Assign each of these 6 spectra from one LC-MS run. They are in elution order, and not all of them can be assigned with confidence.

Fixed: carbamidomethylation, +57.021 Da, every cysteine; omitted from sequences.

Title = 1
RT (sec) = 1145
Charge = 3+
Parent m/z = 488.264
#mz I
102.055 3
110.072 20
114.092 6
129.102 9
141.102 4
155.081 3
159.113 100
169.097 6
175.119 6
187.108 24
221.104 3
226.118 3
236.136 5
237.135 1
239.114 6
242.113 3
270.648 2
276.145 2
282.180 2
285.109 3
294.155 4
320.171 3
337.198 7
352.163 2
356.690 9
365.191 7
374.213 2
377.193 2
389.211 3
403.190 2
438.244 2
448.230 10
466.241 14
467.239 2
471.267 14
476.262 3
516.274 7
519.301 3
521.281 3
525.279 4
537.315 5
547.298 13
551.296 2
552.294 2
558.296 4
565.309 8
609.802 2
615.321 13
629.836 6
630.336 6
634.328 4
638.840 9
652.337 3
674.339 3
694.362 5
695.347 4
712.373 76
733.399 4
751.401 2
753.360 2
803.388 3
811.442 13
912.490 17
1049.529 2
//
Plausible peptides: {"SVAGVHTVPGSPQAR": "confident"}
Ions assigned: 110.072 is immonium H | 155.081 is int(PG) | 159.113 is a2 | 169.097 is b2-H2O | 175.119 is y1 | 187.108 is b2 | 221.104 is int(HT-H2O) | 226.118 is int(PQ) | 236.136 is y4^2 | 237.135 is int(VH) | 239.114 is int(HT) | 242.113 is int(PGS) | 270.648 is y5-H2O^2 | 276.145 is b6^2 | 294.155 is int(GVH) | 356.690 is y7^2 | 365.191 is int(AGVH) | 374.213 is y3 | 448.230 is y9-NH3^2 | 471.267 is y4 | 516.274 is y10-H2O^2 | 525.279 is y10^2 | 551.296 is b6 | 558.296 is y5 | 615.321 is y6 | 629.836 is y13-H2O^2 | 630.336 is y13-NH3^2 | 634.328 is b7-H2O | 638.840 is y13^2 | 652.337 is b7 | 694.362 is y7-H2O | 695.347 is y7-NH3 | 712.373 is y7 | 733.399 is b8-H2O | 751.401 is b8 | 811.442 is y8 | 912.490 is y9 | 1049.529 is y10

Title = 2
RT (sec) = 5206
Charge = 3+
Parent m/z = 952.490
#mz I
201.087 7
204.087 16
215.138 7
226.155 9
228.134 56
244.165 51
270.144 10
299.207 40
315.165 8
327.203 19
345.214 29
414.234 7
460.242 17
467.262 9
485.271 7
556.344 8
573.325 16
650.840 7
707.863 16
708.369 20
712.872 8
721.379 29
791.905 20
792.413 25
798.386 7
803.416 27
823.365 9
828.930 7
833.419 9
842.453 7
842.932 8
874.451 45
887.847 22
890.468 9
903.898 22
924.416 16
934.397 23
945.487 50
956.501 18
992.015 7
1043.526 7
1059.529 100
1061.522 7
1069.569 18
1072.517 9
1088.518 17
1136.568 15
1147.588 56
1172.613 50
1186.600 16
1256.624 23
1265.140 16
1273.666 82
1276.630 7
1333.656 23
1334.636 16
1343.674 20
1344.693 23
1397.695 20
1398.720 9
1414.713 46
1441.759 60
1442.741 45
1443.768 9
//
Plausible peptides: {"GIGVSAVKEDKESNPATINAATELDTPK": "confident"}
Ions assigned: 215.138 is int(TI) | 226.155 is y2-H2O | 228.134 is b3 | 244.165 is y2 | 270.144 is int(PAT) | 299.207 is a4 | 315.165 is int(GVSA) | 327.203 is b4 | 345.214 is y3 | 414.234 is b5 | 460.242 is y4 | 467.262 is b6-H2O | 485.271 is b6 | 573.325 is y5 | 650.840 is b13^2 | 707.863 is b14^2 | 708.369 is b14^2 isotope | 712.872 is y14-NH3^2 | 721.379 is y14^2 | 791.905 is b16^2 | 792.413 is b16^2 isotope | 803.416 is y7 | 833.419 is b17-H2O^2 | 874.451 is y8 | 890.468 is b18-NH3^2 | 945.487 is y9 | 956.501 is b10 | 1059.529 is y10 | 1072.517 is y20^2 | 1136.568 is y21^2 | 1172.613 is y11 | 1256.624 is y12-NH3 | 1265.140 is y24^2 | 1273.666 is y12 | 1344.693 is y13 | 1397.695 is b14-NH3 | 1414.713 is b14 | 1441.759 is y14

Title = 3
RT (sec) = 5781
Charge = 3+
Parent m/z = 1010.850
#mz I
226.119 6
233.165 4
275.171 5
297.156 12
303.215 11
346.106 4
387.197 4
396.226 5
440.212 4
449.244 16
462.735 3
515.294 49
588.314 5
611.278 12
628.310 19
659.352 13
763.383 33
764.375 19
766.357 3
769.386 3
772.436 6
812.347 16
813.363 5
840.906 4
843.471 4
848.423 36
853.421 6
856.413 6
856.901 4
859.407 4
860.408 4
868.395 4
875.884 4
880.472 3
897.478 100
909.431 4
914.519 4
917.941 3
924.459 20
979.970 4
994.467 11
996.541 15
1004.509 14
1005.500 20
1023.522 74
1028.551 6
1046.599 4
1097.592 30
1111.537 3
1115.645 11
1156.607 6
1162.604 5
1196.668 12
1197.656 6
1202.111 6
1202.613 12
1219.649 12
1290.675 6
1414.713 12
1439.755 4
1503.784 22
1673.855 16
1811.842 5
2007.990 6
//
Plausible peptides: {"KDAQGQPQAVPVAGDENEVTVPGLDPDRK": "fairly confident"}
Ions assigned: 226.119 is b2-H2O | 297.156 is b3-H2O | 303.215 is y2 | 396.226 is int(PQAV) | 440.212 is int(PVAGD) | 449.244 is y8^2 | 462.735 is b9^2 | 515.294 is y4 | 611.278 is b6-NH3 | 628.310 is b6 | 853.421 is b8 | 897.478 is y8 | 909.431 is b18-NH3^2 | 917.941 is b18^2 | 924.459 is b9 | 996.541 is y9 | 1004.509 is y19^2 | 1005.500 is b10-H2O | 1023.522 is b10 | 1097.592 is y10 | 1196.668 is y11 | 1202.111 is y23^2 | 1202.613 is b12-NH3 | 1219.649 is b12 | 1290.675 is b13 | 1439.755 is y13 | 2007.990 is y19

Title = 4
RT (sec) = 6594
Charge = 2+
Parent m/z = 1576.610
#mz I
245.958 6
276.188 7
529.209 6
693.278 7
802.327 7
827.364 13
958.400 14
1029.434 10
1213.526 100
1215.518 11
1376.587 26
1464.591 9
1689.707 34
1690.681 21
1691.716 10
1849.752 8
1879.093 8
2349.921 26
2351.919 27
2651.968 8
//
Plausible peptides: {"GQSSPNCAPECNCPESYPSAMYCDELK isolated at M+1": "leaning", "GQSSPN[Deamidated]CAPECNCPESYPSAMYCDELK": "doubtful", "GQ[Deamidated]SSPNCAPECNCPESYPSAMYCDELK": "doubtful"}
Ions assigned for the leading candidate: 802.327 is b8 | 827.364 is y6 | 958.400 is y7 | 1029.434 is y8 | 1213.526 is y10 | 1376.587 is y11 | 1689.707 is y14 | 1849.752 is y15 | 2349.921 is y19

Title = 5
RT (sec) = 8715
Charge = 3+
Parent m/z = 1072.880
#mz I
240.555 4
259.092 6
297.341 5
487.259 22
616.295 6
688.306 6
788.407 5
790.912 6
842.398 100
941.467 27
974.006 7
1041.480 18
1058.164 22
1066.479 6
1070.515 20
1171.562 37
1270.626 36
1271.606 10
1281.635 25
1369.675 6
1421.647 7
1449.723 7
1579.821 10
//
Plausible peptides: {"EELPSERPTLEPATSPLVVTEVPEEPSQR": "fairly confident"}
Ions assigned: 259.092 is b2 | 487.259 is y4 | 616.295 is y5 | 842.398 is y7 | 941.467 is y8 | 974.006 is b18^2 | 1070.515 is y9 | 1171.562 is y10 | 1270.626 is y11 | 1281.635 is b11 | 1369.675 is y12 | 1449.723 is b13 | 1579.821 is y14

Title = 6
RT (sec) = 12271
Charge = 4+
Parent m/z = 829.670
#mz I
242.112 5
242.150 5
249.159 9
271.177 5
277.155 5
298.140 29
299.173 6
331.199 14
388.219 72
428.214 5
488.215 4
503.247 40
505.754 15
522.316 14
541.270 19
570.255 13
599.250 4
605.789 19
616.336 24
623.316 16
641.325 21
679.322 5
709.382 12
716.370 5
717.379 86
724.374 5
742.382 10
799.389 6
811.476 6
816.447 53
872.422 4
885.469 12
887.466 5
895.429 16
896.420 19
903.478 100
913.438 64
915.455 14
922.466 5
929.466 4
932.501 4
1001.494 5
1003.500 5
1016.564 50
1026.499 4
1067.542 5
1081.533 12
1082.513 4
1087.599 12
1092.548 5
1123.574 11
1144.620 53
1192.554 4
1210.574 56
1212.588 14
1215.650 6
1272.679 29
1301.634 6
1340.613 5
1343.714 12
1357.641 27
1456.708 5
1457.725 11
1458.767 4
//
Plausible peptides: {"GAGLEGGVTGNPAEFVVNTSNAGAGALSVTIDGPSK isolated at M+1": "fairly confident"}
Ions assigned: 242.112 is int(GPS) | 242.150 is int(AGL) | 271.177 is a4 | 298.140 is int(PAE) | 299.173 is b4 | 331.199 is y3 | 388.219 is y4 | 428.214 is b5 | 503.247 is y5 | 616.336 is y6 | 623.316 is b8-H2O | 641.325 is b8 | 717.379 is y7 | 742.382 is b9 | 799.389 is b10 | 816.447 is y8 | 885.469 is y9-H2O | 895.429 is b11-H2O | 896.420 is b11-NH3 | 903.478 is y9 | 913.438 is b11 | 1016.564 is y10 | 1081.533 is b13 | 1087.599 is y11 | 1144.620 is y12 | 1192.554 is b14-H2O | 1210.574 is b14 | 1215.650 is y13 | 1272.679 is y14 | 1340.613 is b15-NH3 | 1343.714 is y15 | 1357.641 is b15 | 1456.708 is b16

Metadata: The sample analysed here came from Homo sapiens. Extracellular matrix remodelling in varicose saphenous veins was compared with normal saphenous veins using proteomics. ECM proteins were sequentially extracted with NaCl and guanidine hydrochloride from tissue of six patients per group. Recorded for this sample: material: saphenous vein tissue; clinical group: varicose vein; extract: 4 M guanidine hydrochloride extract. Fragmentation mode: HCD.